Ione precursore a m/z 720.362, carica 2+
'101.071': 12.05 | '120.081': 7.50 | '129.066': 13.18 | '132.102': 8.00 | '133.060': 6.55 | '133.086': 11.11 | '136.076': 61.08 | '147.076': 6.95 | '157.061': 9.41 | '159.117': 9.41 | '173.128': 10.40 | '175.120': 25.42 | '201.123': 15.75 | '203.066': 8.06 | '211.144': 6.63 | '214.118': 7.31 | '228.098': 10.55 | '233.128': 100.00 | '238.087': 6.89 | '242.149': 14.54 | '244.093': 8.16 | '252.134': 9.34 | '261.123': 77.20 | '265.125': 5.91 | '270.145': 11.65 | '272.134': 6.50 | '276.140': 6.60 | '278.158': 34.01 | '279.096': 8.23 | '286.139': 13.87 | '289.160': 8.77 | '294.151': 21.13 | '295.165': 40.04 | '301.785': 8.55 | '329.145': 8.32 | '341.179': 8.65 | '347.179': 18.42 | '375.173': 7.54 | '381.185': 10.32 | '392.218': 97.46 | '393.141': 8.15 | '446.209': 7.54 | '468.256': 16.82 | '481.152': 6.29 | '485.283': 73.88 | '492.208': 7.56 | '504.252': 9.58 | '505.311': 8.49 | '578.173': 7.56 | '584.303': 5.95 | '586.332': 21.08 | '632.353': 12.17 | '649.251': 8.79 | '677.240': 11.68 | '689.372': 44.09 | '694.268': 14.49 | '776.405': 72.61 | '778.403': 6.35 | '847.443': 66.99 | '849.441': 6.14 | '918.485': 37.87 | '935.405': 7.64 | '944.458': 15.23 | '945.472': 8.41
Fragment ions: 132.102 y1, 136.076 Imm-Y, 203.066 b2, 242.149 internal-IGA, 295.165 y2, 329.145 internal-DNV, 392.218 y3, 393.141 internal-YDN, 481.152 b4, 492.208 internal-YDNV, 578.173 b5-NH3, 677.240 b6-NH3, 694.268 b6, 935.405 b9
Top hit: SDYDNVIGALPYL, secure
PTMs: none; Molecular formula: C66H98N14O22; Calculated mass: 1438.6980 Da; Cleavages seen: 7 of 12; Measured neutral mass: 1438.709 Da; Cleavage: one end was not made by the enzyme; Order not shown by the fragments: S1-D2, Y3-D4, N5-V6, I7-A9

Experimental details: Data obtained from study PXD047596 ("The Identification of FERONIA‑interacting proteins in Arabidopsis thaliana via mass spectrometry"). The sample is from Arabidopsis thaliana. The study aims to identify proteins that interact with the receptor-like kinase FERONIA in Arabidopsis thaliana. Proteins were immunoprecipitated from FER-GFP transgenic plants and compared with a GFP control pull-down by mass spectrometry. Peptides were generated by digestion with trypsin. Tandem mass spectra were obtained on Q Exactive HF-X by means of HCD fragmentation.